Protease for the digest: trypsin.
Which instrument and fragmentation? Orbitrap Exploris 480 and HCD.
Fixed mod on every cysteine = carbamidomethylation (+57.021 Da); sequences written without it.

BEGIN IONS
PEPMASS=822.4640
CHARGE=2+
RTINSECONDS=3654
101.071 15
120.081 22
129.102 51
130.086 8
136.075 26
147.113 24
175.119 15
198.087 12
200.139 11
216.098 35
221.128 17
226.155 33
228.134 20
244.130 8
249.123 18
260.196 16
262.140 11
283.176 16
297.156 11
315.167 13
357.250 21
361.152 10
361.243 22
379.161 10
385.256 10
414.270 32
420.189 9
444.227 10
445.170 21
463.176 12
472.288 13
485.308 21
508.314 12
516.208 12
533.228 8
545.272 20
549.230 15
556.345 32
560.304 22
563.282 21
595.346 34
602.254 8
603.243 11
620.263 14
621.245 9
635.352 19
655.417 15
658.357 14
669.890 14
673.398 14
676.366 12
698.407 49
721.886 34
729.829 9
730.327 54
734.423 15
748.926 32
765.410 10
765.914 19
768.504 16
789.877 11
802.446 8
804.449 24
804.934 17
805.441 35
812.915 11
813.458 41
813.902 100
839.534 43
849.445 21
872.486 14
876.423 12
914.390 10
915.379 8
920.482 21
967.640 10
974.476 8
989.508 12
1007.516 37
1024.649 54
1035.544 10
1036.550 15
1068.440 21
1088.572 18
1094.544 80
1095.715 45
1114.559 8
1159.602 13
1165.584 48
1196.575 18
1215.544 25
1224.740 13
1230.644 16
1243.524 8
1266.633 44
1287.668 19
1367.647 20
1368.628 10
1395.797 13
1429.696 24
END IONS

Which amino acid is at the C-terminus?
Leucine or isoleucine, symbol L/I.

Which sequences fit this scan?
FTGNEAGKALVAAGPKL (very likely, 90%)

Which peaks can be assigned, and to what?
120.081 F immonium | 221.128 a2 | 249.123 b2 | 260.196 y2 | 283.176 GPK internal | 297.156 AAGP internal | 357.250 y3 | 414.270 y4 | 420.189 b4 | 485.308 y5 | 549.230 b5 | 556.345 y6 | 602.254 b6-H2O | 603.243 b6-NH3 | 620.263 b6 | 655.417 y7 | 669.890 y14 2+ | 698.407 y15 2+ | 748.926 y16 2+ | 768.504 y8 | 813.458 parent-H2O 2+ | 839.534 y9 | 876.423 b9 | 967.640 y10 | 989.508 b10 | 1024.649 y11 | 1088.572 b11 | 1159.602 b12 | 1224.740 y13 | 1230.644 b13 | 1287.668 b14 | 1395.797 y15
Probable second peptide in the scan: QSYTASSADVYSPIR (2+, m/z 822.90): 175.119 y1 | 216.098 b2 | 379.161 b3 | 385.256 y3 | 472.288 y4 | 635.352 y5 | 734.423 y6 | 849.445 y7 | 920.482 y8 | 1007.516 y9 | 1094.544 y10 | 1165.584 y11 | 1266.633 y12 | 1429.696 y13